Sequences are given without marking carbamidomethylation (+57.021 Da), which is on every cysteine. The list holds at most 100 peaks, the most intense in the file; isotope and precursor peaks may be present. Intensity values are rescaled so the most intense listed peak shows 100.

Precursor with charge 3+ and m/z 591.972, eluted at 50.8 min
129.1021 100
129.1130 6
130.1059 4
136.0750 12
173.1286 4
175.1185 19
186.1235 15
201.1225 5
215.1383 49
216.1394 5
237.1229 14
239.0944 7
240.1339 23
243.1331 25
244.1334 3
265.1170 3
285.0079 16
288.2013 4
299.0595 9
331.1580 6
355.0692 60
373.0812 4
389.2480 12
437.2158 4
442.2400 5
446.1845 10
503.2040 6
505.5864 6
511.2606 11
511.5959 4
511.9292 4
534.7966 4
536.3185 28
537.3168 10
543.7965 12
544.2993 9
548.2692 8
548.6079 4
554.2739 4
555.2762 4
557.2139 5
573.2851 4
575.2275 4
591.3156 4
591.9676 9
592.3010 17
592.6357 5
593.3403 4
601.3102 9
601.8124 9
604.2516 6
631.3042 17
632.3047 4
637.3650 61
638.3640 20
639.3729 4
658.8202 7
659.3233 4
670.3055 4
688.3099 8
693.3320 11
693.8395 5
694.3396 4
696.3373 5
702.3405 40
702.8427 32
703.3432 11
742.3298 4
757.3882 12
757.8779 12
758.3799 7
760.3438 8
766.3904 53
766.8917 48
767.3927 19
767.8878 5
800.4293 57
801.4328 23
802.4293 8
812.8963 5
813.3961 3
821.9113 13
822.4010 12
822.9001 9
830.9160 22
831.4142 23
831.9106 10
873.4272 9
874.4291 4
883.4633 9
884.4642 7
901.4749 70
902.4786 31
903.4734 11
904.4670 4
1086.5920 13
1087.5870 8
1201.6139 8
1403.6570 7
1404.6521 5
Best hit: IEKSDDGKTYTFTIR
Estimated probability: 99%
Calculated mass: 1772.8945 Da; Bonds covered: 13 of 14; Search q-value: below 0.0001; Source protein: Oligopeptide ABC transporter (Binding lipoprotein) (BATR1942_03350, A0ABM5LUU7); Position in protein: 91-105; Organism: Bacillus atrophaeus; Residues the ladder does not order: G7-K8
Identified fragments:
901.47 y7+
637.37 y5+
800.43 y6+
766.39 y13++
215.14 a2+
766.89 y13++ iso1
702.34 y12++
702.84 y12++ iso1
902.48 y7+ iso1
536.32 y4+
243.13 b2+
801.43 y6+ iso1
831.41 y14++ iso1
830.92 y14++
638.36 y5+ iso1
175.12 y1+
767.39 y13++ iso2
592.30 p+++ iso1
186.12 y3-H2O++
237.12 int TY-CO
821.91 y14-H2O++
1086.59 y9+
757.39 y13-H2O++
389.25 y3+
136.08 imm Y
822.40 y14-NH3++
543.80 y9++
757.88 y13-NH3++
511.26 y13+++
693.33 b12++
703.34 y12++ iso2
831.91 y14++ iso2
537.32 y4+ iso1
446.18 int KSDD
591.97 p+++
883.46 y7-H2O+
601.81 y10++ iso1
544.30 y9++ iso1
601.31 y10++
873.43 b8+
822.90 y14-NH3++ iso1
802.43 y6+ iso2
688.31 b6+
1201.61 y10+
1087.59 y9+ iso1
658.82 y11++
758.38 y13-NH3++ iso1
884.46 y7-H2O+ iso1
1403.66 y12+
129.11 imm R
331.16 int KSD
216.14 a2+ iso1
442.24 y7-H2O++
1404.65 y12+ iso1
767.89 y13++ iso3
592.64 p+++ iso2
693.84 b12++ iso1
659.32 y11++ iso1
555.28 b5-H2O+
694.34 b12++ iso2
437.22 b8++
639.37 y5+ iso2
554.27 y14+++
511.93 y13+++ iso2
670.31 b6-H2O+
288.20 y2+
511.60 y13+++ iso1
573.29 b5+
874.43 b8+ iso1
534.80 y9-H2O++
265.12 int TY

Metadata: The biological material was derived from Bacillus atrophaeus ATCC 9372. Recorded for this sample: strain: ATCC 9372; material: spores; extract: SDS-PAGE single band, trypsin digest. Proteins were proteolysed with trypsin. The instrument used was Q Exactive HF.